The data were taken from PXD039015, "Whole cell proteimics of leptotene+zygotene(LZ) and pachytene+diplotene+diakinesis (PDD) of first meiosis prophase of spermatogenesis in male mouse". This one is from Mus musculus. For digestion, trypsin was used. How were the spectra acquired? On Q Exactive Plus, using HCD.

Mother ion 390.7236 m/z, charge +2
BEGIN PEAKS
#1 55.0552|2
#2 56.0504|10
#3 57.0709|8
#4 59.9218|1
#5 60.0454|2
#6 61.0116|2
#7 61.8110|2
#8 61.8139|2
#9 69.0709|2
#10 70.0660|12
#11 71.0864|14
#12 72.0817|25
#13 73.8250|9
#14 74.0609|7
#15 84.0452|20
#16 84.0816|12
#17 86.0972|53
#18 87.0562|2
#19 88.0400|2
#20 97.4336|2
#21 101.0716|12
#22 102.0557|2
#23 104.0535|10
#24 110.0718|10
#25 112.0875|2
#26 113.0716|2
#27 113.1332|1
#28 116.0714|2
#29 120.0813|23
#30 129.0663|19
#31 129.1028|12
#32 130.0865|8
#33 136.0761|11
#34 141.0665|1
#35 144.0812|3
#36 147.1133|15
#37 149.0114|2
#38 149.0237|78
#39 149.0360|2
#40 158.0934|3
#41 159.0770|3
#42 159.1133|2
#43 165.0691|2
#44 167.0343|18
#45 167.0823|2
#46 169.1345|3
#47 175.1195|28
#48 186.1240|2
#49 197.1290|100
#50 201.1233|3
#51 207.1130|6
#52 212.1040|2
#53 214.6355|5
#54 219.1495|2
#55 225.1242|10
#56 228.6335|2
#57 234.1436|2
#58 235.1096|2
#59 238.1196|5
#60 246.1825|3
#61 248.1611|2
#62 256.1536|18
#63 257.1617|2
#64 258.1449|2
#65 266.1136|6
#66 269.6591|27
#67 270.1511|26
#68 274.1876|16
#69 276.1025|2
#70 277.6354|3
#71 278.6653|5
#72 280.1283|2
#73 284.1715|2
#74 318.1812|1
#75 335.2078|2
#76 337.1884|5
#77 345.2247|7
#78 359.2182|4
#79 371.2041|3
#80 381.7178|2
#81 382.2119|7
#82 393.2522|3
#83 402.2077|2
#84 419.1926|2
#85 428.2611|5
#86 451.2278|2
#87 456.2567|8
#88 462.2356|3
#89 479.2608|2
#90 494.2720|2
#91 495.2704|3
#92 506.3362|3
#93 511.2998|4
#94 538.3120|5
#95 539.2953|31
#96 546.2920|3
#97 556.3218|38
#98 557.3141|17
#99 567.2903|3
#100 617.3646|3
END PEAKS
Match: QLAPSHK
P(correct): 0.80
Next best: none of these (prob. 0.20)
Ions assigned: immonium S at 60.0454; immonium P at 70.0660; immonium Q-NH3 at 84.0452; immonium K-NH3 at 84.0816; immonium L/I at 86.0972; a(1)+ at 101.0716; immonium H at 110.0718; y(1)-H2O+ at 129.1028; y(1)-NH3+ at 130.0865; y(1)+ at 147.1133; b(2)-NH3+ at 225.1242; y(5)++ at 270.1511; y(2)+ at 284.1715; y(6)-NH3++ at 318.1812; y(3)+ at 371.2041; parent-H2O++ at 381.7178; parent-NH3++ at 382.2119; y(4)-NH3+ at 451.2278; b(5)-H2O+ at 479.2608; y(5)+ at 539.2953